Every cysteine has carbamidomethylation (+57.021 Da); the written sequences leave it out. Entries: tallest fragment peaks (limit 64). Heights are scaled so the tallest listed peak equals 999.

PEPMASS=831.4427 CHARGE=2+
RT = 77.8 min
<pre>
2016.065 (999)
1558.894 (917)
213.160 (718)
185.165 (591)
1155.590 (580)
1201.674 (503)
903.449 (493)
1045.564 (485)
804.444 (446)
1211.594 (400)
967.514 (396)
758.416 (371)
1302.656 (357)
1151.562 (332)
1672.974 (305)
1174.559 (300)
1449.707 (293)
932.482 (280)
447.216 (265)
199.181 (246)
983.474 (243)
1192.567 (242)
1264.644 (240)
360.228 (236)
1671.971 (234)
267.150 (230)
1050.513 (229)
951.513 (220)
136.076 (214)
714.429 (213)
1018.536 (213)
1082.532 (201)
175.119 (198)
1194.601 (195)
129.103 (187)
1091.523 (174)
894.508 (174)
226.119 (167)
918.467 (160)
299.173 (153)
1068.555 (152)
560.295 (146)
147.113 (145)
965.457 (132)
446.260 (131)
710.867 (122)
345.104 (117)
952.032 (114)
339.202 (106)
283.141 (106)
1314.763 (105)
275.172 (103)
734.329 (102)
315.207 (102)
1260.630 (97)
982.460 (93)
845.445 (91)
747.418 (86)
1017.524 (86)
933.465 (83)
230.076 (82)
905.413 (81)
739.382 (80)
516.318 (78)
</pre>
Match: VIFFSTYGTSIDLAK
Est. probability: 0.99
Elemental formula: C79H120N16O23 | Calculated mass: 1660.8712 Da | Precursor mass error: -0.2 ppm | Backbone bonds with an ion: 9 of 14 | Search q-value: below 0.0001 | Species: Sordaria macrospora | Measured neutral mass: 1660.871 Da | Order not fixed by the main ion series: V1-I2, T9-I11, D12-A14
Peak assignments: 129.103 is y1-H2O, 136.076 is imm. Y, 147.113 is y1, 185.165 is a2, 213.160 is b2, 360.228 is b3, 446.260 is y4, 747.418 is y7, 804.444 is y8, 967.514 is y9, 1068.555 is y10, 1155.590 is y11, 1302.656 is y12
Probable co-eluting peptide: IITHPNFNGNTLDNDIM[Oxidation]LIKLSSPATLNSR/4 at m/z 832.18, with 175.119 is y1, 758.416 is y7, 845.445 is y8, 932.482 is y9, 1045.564 is y10

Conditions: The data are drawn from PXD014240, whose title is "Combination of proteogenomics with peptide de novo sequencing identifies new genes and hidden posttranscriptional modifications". Species sampled: Sordaria macrospora. The peptides result from digestion with trypsin.